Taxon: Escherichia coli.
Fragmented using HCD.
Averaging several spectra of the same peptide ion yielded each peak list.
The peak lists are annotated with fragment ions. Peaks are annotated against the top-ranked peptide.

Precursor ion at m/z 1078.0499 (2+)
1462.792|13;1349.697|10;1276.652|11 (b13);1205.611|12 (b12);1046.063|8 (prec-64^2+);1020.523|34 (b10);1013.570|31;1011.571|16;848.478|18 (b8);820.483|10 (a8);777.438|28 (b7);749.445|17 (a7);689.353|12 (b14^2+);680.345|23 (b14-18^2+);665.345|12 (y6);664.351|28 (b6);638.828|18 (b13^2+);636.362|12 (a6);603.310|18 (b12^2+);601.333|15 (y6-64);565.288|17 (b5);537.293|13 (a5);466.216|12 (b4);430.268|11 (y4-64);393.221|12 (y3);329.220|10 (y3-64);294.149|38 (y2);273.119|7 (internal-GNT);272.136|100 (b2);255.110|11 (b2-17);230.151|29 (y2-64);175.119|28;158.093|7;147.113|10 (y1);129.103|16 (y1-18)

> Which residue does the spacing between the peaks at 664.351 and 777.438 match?
The two peaks differ by 113.087; this matches leucine or isoleucine (L/I), residue mass 113.084.

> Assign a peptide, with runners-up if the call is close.
RN[Deamidated]GHVVIAGDGQATLGNTVM[Oxidation]K (confidence 99%)